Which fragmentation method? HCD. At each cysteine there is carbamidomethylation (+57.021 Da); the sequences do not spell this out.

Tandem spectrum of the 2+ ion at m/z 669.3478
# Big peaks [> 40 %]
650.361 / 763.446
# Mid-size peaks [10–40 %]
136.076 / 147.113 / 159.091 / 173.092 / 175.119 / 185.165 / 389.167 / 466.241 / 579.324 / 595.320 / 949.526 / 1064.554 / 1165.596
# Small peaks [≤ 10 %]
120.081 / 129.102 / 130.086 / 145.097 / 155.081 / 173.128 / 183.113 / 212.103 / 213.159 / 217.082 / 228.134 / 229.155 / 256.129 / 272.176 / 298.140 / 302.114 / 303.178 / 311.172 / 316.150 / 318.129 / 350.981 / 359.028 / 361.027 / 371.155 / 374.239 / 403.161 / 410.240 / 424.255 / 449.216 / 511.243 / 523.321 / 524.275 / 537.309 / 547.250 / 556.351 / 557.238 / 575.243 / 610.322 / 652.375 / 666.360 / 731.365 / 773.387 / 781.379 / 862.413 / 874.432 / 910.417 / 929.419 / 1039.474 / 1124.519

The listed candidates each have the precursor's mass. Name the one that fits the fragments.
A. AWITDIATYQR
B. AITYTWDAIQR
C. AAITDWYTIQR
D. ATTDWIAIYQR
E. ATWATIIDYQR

D; ATTDWIAIYQR.

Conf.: 0.99
Fragment assignments: 136.076 [immonium Y]; 145.097 [a2]; 155.081 [b2-H2O]; 159.091 [immonium W]; 173.092 [b2]; 175.119 [y1]; 217.082 [int(TD)]; 256.129 [b3-H2O]; 302.114 [int(DW)]; 303.178 [y2]; 318.129 [int(TTD)]; 371.155 [b4-H2O]; 389.167 [b4]; 403.161 [int(TDW)]; 449.216 [y3-NH3]; 466.241 [y3]; 547.250 [a5]; 557.238 [b5-H2O]; 575.243 [b5]; 579.324 [y4]; 650.361 [y5]; 763.446 [y6]; 949.526 [y7]; 1064.554 [y8]; 1165.596 [y9]